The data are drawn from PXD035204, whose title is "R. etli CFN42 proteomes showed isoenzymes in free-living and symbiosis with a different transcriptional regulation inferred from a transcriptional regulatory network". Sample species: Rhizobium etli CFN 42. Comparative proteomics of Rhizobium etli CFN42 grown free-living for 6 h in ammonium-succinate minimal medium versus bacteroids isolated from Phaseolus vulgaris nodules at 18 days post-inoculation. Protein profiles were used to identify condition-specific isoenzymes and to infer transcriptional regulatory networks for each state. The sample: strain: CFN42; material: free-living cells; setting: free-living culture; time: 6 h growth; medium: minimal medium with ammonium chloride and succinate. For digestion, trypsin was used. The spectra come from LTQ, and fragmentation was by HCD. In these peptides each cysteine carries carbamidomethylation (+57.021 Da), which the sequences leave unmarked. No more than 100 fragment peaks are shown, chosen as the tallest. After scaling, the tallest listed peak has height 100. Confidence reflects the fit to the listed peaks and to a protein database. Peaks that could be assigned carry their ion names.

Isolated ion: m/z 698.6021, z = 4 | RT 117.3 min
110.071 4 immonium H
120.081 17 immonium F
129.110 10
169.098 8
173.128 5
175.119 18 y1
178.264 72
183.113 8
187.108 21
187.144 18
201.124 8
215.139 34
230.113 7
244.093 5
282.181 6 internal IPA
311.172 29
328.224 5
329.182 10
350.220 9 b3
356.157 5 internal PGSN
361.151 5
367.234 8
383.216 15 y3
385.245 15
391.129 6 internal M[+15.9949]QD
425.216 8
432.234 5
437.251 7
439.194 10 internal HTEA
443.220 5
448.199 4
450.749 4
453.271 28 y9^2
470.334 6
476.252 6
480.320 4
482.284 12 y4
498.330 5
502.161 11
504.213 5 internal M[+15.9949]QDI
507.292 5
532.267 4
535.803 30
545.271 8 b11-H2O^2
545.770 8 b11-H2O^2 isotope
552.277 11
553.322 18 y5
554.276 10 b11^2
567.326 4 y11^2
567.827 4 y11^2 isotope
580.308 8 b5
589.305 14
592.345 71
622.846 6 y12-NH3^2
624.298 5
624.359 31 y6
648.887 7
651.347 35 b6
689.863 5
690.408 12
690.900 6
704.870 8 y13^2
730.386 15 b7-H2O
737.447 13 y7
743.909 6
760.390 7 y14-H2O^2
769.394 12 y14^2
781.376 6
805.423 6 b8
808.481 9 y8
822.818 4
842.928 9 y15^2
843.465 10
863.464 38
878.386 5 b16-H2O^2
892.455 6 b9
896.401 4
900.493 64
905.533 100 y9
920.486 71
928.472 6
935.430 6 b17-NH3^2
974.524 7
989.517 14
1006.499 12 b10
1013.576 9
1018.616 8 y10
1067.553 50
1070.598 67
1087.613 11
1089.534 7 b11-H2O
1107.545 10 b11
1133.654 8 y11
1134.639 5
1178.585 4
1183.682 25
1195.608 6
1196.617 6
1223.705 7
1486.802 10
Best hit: IVHTEAPGSNTFEM[+15.9949]QDIPAIAAVAHR, probability 99%
Modifications: oxidation on M14; Formula: C121H191N35O39S; Mass error: +1.2 ppm; Explained intensity: 35%; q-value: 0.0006; From protein: Cystathionine beta-lyase protein (metC, Q2K901); Organism: Rhizobium etli
Probably co-isolated: VTQFGPTIDVYR, 2+, precursor 698.37. Ions: 201.12: b2, 329.18: b3, 437.25: y3, 476.25: b4, 552.28: y4, 863.46: y7, 920.49: y8, 1067.55: y9, 1195.61: y10